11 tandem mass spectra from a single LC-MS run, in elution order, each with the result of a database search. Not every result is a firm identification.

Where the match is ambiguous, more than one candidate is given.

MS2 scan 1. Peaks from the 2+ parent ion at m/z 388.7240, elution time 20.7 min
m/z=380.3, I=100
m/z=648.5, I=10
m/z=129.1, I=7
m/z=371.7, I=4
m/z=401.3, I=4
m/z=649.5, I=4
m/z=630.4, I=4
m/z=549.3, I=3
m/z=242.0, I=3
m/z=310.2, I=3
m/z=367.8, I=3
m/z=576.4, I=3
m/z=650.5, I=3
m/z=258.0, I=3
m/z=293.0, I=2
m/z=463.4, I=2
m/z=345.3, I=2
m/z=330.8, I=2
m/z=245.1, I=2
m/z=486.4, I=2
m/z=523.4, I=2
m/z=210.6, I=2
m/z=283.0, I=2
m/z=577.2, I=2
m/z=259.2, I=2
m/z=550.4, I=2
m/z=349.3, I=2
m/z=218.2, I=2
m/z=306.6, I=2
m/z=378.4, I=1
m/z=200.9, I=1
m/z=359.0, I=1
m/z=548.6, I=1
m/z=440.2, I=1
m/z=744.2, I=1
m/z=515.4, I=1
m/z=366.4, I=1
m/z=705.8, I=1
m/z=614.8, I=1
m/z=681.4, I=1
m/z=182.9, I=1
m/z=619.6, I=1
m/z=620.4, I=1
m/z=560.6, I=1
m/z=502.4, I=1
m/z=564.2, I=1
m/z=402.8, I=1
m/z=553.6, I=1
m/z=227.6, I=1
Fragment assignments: no assignments
Peptide: unknown

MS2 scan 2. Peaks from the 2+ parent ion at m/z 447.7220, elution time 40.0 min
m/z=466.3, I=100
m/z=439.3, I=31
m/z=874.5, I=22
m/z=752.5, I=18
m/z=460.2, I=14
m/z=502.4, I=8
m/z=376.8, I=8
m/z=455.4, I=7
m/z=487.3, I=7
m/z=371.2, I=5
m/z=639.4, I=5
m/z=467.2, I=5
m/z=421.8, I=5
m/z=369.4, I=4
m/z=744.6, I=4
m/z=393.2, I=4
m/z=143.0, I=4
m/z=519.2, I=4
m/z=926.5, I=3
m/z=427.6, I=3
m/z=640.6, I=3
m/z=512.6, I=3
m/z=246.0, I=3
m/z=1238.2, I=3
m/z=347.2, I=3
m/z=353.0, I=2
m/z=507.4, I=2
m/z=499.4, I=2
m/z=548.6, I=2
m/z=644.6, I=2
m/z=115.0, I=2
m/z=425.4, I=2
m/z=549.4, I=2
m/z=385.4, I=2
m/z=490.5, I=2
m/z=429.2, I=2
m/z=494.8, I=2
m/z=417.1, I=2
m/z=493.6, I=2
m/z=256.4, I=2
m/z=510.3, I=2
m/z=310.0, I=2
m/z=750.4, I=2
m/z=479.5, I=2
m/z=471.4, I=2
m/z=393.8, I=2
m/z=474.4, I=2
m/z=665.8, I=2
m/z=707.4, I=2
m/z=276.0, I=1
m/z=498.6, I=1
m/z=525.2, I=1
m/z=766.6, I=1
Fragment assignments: 115.0 -> a2; 143.0 -> b2; 347.2 -> y3; 376.8 -> y6++; 385.4 -> b4; 639.4 -> y5; 752.5 -> y6
Peptide: AAIEYAEK (more likely than not)

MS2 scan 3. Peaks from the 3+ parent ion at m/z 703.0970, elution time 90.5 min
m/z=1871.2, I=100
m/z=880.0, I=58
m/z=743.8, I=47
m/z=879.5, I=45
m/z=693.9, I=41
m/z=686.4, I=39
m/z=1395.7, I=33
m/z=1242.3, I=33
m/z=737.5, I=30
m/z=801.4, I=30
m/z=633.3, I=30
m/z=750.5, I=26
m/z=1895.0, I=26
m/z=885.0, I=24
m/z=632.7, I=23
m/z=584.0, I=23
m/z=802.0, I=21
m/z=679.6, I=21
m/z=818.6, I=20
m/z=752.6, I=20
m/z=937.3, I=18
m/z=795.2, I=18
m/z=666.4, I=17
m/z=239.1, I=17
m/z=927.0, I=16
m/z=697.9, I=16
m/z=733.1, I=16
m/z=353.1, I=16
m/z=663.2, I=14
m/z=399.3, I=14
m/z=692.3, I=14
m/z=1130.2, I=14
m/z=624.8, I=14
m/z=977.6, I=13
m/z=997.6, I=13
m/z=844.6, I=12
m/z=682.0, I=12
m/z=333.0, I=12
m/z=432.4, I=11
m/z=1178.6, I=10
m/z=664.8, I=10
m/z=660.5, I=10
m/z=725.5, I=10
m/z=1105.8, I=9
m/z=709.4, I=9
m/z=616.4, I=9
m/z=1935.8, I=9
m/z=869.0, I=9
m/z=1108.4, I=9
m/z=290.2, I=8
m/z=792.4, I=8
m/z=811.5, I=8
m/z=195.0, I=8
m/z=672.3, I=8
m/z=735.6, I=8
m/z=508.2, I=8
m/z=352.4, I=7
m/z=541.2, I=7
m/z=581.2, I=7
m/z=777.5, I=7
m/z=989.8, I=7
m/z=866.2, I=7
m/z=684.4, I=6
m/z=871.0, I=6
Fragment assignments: no assignments
Peptide: unknown

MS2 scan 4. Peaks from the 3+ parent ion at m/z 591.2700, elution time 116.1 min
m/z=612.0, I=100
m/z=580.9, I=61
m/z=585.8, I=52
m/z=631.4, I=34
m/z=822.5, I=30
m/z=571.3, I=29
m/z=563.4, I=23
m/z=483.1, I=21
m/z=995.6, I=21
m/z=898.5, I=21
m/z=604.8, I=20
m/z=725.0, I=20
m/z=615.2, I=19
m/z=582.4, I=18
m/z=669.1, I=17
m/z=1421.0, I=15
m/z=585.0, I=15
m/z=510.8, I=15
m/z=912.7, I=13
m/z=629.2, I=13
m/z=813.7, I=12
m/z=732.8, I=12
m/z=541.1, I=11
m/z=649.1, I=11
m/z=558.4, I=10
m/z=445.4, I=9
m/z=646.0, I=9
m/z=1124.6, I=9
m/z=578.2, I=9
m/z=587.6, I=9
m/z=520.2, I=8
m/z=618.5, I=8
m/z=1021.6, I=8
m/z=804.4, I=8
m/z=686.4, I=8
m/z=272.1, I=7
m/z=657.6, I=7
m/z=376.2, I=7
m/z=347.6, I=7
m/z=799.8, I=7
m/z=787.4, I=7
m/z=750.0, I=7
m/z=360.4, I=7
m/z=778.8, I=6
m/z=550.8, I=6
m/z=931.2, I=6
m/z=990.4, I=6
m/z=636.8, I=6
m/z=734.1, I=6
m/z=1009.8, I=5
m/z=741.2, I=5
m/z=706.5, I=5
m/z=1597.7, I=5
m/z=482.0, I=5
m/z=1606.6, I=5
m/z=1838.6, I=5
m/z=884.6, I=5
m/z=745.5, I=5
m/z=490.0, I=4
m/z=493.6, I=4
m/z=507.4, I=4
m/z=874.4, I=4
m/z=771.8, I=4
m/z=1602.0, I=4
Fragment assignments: 272.1 -> y2; 376.2 -> b3; 585.0 -> y9++; 615.2 -> b10++; 787.4 -> y6; 874.4 -> y7; 898.5 -> b7; 1021.6 -> y8; 1597.7 -> b13
Peptide: EDMEVFFSMIDRPR (about even)

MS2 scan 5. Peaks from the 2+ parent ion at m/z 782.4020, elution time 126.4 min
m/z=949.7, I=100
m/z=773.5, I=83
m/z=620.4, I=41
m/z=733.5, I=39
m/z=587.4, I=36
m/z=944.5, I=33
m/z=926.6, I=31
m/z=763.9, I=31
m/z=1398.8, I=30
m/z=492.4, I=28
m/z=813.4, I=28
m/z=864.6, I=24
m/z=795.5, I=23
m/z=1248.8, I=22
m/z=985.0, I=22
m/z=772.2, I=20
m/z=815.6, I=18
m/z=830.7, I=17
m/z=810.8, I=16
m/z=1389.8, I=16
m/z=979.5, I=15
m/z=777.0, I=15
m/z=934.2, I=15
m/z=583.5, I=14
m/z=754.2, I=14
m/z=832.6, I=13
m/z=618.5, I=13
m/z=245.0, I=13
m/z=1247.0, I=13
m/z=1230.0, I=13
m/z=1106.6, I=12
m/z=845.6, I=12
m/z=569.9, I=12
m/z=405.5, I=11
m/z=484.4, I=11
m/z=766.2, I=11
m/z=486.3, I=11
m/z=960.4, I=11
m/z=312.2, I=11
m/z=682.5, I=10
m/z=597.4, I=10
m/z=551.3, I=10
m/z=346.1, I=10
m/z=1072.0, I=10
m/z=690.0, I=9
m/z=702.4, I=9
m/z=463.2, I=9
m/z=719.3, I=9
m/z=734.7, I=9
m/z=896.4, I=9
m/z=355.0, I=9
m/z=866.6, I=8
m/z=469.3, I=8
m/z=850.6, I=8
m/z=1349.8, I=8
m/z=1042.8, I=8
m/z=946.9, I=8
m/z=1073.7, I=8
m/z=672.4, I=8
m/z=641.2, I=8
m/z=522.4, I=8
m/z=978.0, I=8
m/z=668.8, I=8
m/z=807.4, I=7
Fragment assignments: 312.2 -> b3-H2O; 405.5 -> y3; 492.4 -> y4; 587.4 -> b5; 620.4 -> y5; 672.4 -> a6; 682.5 -> b6-H2O; 733.5 -> y6; 773.5 -> parent-H2O++; 864.6 -> y7; 926.6 -> b8-H2O; 944.5 -> b8; 1349.8 -> y11; 1389.8 -> b12
Peptide: LTDEQLMIQSMVR (almost certain)

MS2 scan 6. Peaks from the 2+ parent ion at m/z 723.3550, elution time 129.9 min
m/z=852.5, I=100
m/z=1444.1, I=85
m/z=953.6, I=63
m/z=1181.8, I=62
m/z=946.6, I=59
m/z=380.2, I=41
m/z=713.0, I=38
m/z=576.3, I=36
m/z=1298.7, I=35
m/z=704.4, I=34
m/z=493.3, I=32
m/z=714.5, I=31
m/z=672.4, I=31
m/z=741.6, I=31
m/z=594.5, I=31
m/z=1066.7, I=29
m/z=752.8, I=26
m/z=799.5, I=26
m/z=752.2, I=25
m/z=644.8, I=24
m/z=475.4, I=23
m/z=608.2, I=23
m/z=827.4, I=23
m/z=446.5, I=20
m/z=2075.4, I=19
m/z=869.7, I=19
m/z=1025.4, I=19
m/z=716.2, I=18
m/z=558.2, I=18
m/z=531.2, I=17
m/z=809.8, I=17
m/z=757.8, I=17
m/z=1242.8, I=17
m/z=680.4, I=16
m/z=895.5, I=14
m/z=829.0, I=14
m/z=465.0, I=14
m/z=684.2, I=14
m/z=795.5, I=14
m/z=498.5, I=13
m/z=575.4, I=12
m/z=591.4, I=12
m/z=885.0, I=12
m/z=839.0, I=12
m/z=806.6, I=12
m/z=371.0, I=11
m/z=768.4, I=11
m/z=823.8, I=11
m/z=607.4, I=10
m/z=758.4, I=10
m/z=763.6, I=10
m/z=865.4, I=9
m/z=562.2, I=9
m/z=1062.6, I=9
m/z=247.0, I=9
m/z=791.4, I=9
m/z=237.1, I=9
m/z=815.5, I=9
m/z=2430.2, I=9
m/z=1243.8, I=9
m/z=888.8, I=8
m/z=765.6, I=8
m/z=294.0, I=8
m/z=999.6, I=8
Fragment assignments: 237.1 -> a2; 380.2 -> b3; 475.4 -> b4-H2O; 493.3 -> b4; 498.5 -> y4; 576.3 -> b5-H2O; 591.4 -> y10++; 594.5 -> b5; 714.5 -> parent-H2O++; 852.5 -> y7; 953.6 -> y8; 1066.7 -> y9; 1181.8 -> y10; 1242.8 -> b10; 1243.8 -> b10 iso1
Peptide: TYDITPEQFFGK (almost certain)

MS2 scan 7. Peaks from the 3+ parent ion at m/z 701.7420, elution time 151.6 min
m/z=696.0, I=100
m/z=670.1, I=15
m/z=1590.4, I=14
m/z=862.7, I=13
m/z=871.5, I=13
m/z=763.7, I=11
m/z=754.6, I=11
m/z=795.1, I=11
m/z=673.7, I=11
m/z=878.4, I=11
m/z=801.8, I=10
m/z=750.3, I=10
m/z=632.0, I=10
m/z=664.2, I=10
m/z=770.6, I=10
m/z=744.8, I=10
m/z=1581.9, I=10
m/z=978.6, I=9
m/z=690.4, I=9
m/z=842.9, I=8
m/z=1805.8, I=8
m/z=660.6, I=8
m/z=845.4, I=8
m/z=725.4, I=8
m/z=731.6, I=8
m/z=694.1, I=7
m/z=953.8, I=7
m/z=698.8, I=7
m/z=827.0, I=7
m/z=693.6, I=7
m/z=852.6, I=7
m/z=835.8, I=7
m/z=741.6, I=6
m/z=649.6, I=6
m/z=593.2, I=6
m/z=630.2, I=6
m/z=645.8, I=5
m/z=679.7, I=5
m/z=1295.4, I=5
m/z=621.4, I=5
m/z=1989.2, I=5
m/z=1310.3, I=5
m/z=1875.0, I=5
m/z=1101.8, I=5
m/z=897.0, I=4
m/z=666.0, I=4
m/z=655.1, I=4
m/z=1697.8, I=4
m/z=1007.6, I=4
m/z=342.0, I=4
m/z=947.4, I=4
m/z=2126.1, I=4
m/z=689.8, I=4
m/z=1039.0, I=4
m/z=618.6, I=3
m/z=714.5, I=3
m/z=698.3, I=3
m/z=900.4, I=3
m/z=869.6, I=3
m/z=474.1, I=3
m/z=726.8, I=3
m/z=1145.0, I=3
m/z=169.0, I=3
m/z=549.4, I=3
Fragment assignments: no assignments
Peptide: not identified

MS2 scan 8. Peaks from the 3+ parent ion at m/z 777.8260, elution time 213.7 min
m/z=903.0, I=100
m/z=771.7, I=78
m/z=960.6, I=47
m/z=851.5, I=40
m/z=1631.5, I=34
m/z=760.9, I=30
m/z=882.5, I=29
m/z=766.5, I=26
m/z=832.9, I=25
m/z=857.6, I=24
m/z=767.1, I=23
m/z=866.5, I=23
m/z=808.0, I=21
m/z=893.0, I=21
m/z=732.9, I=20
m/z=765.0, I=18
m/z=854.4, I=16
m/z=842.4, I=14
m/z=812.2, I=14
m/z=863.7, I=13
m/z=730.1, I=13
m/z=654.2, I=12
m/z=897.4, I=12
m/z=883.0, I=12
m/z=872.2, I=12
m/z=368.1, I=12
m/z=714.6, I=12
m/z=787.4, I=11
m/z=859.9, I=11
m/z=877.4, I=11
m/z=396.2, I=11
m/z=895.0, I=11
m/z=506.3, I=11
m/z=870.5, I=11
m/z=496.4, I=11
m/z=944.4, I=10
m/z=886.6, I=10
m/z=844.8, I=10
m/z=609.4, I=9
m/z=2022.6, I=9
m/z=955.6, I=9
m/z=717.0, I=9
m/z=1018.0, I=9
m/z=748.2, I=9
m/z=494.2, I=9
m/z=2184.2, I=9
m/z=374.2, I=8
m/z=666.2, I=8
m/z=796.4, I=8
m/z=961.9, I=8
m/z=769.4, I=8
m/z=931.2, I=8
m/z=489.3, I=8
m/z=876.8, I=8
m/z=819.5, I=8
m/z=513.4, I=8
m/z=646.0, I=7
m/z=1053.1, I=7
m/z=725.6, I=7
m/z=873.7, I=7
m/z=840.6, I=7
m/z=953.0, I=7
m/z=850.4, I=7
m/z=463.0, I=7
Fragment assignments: no assignments
Peptide: unassigned

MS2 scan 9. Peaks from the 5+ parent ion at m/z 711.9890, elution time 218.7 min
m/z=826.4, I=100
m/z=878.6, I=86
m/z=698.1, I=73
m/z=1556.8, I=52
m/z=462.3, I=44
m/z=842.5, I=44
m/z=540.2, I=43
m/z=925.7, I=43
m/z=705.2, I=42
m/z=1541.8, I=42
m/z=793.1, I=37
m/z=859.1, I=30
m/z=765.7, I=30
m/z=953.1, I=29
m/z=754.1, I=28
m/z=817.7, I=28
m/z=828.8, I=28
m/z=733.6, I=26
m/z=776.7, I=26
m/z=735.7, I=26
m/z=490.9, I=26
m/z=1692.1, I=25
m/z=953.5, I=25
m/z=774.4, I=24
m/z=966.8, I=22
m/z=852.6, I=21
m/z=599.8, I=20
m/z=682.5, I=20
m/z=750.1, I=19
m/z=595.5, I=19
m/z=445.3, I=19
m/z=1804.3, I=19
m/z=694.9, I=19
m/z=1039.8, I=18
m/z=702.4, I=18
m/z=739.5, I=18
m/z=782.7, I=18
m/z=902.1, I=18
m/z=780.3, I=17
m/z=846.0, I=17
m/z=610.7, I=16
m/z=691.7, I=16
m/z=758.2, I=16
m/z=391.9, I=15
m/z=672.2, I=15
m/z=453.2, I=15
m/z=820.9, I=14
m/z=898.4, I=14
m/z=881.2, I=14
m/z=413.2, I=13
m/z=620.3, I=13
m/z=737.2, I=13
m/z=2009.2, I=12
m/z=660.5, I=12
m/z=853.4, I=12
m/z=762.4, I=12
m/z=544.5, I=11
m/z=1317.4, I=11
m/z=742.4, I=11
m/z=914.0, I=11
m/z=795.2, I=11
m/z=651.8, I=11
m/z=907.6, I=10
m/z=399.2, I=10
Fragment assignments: no assignments
Peptide: no reliable match

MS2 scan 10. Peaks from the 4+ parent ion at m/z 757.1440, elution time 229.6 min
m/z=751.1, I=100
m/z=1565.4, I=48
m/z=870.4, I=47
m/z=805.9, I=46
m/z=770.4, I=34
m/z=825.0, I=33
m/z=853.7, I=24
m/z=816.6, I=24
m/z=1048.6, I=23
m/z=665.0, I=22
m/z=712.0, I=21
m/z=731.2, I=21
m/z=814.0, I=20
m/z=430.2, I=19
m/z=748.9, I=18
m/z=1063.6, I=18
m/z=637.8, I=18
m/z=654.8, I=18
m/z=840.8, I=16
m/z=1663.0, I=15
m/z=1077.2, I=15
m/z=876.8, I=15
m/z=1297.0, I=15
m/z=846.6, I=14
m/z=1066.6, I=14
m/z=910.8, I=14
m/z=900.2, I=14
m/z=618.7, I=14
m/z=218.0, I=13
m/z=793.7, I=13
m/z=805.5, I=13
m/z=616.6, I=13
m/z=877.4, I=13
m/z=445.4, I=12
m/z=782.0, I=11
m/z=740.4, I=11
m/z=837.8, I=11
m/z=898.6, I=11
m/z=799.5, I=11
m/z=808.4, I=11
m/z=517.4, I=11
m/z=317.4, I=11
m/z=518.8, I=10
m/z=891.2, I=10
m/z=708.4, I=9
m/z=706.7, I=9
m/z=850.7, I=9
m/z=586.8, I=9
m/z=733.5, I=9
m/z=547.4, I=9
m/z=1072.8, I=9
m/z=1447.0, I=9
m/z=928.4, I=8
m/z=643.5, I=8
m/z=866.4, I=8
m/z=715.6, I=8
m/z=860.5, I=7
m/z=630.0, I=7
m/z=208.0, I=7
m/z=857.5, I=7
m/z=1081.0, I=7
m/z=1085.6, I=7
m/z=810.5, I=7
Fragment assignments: no assignments
Peptide: unassigned

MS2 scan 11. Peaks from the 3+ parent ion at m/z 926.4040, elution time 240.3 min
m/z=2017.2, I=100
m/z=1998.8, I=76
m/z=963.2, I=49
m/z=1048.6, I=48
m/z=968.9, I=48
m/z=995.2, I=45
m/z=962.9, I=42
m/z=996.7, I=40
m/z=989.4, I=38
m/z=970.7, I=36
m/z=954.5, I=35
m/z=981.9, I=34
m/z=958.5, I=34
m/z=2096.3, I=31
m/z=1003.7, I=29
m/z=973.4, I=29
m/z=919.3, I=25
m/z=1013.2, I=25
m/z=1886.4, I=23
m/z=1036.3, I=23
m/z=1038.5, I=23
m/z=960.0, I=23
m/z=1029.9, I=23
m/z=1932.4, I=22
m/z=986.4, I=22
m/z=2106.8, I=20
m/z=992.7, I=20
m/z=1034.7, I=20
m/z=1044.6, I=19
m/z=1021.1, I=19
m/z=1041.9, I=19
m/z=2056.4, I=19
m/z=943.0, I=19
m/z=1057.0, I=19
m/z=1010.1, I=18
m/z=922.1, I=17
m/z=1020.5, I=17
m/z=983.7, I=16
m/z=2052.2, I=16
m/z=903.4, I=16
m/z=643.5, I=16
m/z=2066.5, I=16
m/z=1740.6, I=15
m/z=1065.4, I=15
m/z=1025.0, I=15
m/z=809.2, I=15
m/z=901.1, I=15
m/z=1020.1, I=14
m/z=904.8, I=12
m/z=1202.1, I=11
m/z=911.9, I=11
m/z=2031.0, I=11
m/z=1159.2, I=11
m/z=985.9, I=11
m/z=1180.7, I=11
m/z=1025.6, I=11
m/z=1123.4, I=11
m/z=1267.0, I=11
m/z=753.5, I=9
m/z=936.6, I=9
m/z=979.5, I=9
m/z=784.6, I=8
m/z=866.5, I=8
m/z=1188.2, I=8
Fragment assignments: no assignments
Peptide: unassigned

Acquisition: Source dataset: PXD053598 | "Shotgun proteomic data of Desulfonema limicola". The sample analysed here came from Desulfonema limicola str. Jadebusen. Proteogenomic study of substrate-dependent catabolic and regulatory networks in the sulfate-reducing family Desulfobacteraceae. This dataset covers shotgun proteomes (soluble fraction) of Desulfonema limicola grown anaerobically with different organic substrates, here butyrate and a fatty acid mix, in biological replicates. Cell pellets lysed in urea/thiourea buffer, reduced, alkylated, trypsin in-solution digest; 1 µg peptides on nanoRSLC trap plus 25 cm C18 column, 240-min gradient, captive spray ESI positive, amaZon speed ETD ion trap, top-20 MS/MS. Sample conditions: strain: Jadebusen; material: cells; extract: whole-cell urea/thiourea lysate, tryptic in-solution digest (shotgun). Digested with trypsin. The instrument was Bruker Daltonics amaZon series. Fragments were measured at unit resolution, so match them within 0.5 m/z.